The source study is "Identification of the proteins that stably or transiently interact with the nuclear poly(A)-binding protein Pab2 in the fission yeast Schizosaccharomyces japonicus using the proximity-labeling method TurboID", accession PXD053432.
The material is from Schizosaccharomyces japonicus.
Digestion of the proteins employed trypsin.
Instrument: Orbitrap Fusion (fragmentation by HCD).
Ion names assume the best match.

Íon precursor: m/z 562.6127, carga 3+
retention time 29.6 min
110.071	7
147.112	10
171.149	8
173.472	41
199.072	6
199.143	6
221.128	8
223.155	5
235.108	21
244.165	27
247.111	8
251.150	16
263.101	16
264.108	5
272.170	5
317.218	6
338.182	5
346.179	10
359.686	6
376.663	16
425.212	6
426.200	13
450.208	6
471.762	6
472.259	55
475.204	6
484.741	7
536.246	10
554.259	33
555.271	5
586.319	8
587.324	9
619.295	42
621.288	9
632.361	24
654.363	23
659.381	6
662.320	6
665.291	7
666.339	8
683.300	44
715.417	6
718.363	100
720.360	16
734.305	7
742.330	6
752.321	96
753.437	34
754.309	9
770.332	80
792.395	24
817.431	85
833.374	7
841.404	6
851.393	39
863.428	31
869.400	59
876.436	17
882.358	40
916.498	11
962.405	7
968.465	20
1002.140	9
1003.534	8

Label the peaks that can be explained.
110.071 imm. H, 147.112 y1, 171.149 int VV-CO, 199.143 int VV, 223.155 a2, 244.165 y2, 247.111 int VM[Oxidation], 251.150 b2, 338.182 b3, 346.179 int VVM[Oxidation], 359.686 y6++, 376.663 b7-H2O++, 425.212 b4, 426.200 b8-H2O++, 472.259 y4, 475.204 int VM[Oxidation]PM, 484.741 b9++, 536.246 b5-H2O, 554.259 b5, 619.295 y5, 654.363 y6-CH4SO, 665.291 b6-H2O, 683.300 b6, 718.363 y6, 752.321 b7-H2O, 753.437 y7-CH4SO, 770.332 b7, 817.431 y7, 841.404 a8, 851.393 b8-H2O, 869.400 b8, 916.498 y8, 968.465 b9, 1003.534 y9

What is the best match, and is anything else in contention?
#1 HLSSEESVVVM[Oxidation]PMPK, confident

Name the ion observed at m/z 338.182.
The identity of the m/z 338.182 peak is b3: the first 3 residues (HLS), charge 1+.

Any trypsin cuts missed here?
No site was missed.